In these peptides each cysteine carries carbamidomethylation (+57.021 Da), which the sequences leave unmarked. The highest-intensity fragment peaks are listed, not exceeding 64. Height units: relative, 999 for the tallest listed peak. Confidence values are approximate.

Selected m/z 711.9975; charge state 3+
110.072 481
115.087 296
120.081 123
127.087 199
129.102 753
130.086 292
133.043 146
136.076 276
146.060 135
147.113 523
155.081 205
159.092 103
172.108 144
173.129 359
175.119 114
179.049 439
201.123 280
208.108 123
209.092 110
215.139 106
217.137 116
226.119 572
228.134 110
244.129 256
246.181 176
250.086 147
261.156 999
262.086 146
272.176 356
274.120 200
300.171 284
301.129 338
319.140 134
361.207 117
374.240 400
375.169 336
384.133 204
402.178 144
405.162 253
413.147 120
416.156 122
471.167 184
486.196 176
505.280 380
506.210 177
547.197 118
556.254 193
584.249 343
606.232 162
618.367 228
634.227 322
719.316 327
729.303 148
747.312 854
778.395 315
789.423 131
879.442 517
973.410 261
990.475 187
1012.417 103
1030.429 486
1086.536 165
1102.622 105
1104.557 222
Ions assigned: y1 +K 147.113 | y2 +N 261.156 | y3 +I 374.240 | y4 +M 505.280 | y5 +L 618.367 | y6 +C 778.395 | y7 +T 879.442 | y9 +PQ 1104.557 | b2 +LS 201.123 | b5 +MDH 584.249 | b6 +Y 747.312 | b8 +PE 973.410 | b9 +G 1030.429 | y1-H2O 129.102 | y1-NH3 130.086 | y2-NH3 244.129 | y8-NH3 990.475 | y9-H2O 1086.536 | b6-H2O 729.303 | b9-H2O 1012.417 | a2 173.129 | a5 556.254 | a6 719.316 | int(GP-CO) 127.087 | int(GP) 155.081 | int(PQ) 226.119 | int(IN) 228.134 | int(TC) 262.086 | int(CL) 274.120 | int(HY) 301.129 | int(TCL) 375.169 | int(MDH) 384.133 | int(CLM) 405.162 | int(DHY) 416.156 | int(SMDH) 471.167 | int(TCLM) 506.210 | int(MDHY) 547.197 | imm H 110.072 | imm C(cam) 133.043 | imm Y 136.076
Top candidate: LSMDHYPEGPQTCLMINK [confident, 99%]
Modifications: only the fixed ones; Formula: C91H144N24O29S3; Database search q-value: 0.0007; Neutral mass: 2132.971 Da; Residues the ladder does not order: L1-S2, M3-H5, P7-E8, P10-Q11

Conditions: Organisms in this study: Spodoptera frugiperda and Trichoplusia ni. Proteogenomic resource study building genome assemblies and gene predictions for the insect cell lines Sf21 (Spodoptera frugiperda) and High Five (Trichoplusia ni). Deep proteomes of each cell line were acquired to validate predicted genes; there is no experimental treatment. Conditions of this sample: strain: Sf21; material: cells; extract: tryptic peptides, high pH reversed-phase prefractionated; method: MaxQuant Andromeda peak list, HCD FTMS. Protein digestion was performed with trypsin. The peak lists were processed by MaxQuant, which moves fragments of known charge to their 1+ m/z.